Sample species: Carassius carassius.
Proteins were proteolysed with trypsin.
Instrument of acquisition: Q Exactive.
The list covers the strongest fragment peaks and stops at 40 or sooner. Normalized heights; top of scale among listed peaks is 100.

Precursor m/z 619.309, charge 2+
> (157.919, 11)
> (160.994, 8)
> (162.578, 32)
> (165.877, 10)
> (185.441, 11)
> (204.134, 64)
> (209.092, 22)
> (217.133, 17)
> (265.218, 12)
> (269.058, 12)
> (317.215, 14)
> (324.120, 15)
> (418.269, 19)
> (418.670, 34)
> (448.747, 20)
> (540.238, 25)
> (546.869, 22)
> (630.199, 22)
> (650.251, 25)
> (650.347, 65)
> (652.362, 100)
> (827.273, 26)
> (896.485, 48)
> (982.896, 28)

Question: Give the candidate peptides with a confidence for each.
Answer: EPDPFSFTIGK [firm]

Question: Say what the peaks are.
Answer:
- 204.134: y2+
- 209.092: b2-H2O+
- 317.215: y3+
- 324.120: b3-H2O+
- 418.269: y4+
- 448.747: y8++
- 652.362: y6+
- 896.485: y8+

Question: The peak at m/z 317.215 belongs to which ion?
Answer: Peak at m/z 317.215, assigned y3+: the last 3 residues (IGK), charge 1+.

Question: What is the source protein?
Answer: Profilin (pfn1, A0A6P6JE50, Carassius auratus), residues 96 to 106.

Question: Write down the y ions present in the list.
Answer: y2, y3, y4, y6 and y8.

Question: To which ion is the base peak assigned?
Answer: m/z 652.362 is labelled y6+, which refers to the last 6 residues (SFTIGK), charge 1+.